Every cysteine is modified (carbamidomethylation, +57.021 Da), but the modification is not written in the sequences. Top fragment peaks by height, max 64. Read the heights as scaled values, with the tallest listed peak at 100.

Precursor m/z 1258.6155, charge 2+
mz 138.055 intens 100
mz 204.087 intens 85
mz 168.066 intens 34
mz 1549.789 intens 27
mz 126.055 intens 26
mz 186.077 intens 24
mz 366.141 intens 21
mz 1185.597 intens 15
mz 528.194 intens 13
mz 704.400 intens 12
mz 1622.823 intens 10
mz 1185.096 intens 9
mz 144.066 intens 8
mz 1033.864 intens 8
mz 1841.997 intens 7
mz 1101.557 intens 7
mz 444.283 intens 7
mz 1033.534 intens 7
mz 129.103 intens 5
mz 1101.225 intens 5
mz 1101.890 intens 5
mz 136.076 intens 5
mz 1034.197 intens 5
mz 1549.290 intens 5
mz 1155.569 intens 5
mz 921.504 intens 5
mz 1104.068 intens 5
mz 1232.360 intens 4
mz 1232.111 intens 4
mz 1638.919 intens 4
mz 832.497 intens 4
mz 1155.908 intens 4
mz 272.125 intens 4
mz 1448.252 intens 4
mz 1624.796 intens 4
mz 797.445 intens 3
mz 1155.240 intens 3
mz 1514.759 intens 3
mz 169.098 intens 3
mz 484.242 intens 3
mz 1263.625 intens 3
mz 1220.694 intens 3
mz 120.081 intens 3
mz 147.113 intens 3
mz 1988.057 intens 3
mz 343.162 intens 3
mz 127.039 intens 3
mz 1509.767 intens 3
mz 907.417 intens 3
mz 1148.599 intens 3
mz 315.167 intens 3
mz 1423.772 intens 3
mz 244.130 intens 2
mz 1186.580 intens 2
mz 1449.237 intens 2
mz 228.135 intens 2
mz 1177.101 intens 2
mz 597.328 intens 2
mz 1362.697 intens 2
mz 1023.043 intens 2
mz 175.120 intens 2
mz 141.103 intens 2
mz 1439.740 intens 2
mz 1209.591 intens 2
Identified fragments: 129.10 -> y1-H2O, 136.08 -> imm. Y, 1624.80 -> y13, 1263.63 -> y10, 120.08 -> imm. F, 147.11 -> y1, 1509.77 -> y12, 1148.60 -> y9, 315.17 -> b3, 228.14 -> b2, 1362.70 -> y11
What it could be: {"LNSDGYELDFVDDYERPVLEK": "90%"}
Mods: none | Molecular formula: C112H166N26O40 | Calculated mass: 2515.1755 Da | Intensity explained: 6% | Cleavages seen: 8 of 20 | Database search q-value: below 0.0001 | From protein: Hemolin (A0A8R2M820) | Location: 1552-1572 | Order not shown by the fragments: L1-N2, D4-L8, D13-E20

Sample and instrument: The biological material was derived from Bombyx mori. Sample conditions: extract: HILIC glycopeptide enrichment, trypsin in-solution digest. Protease used: trypsin. Mass spectrometer: Q Exactive HF. Fragmentation method: HCD.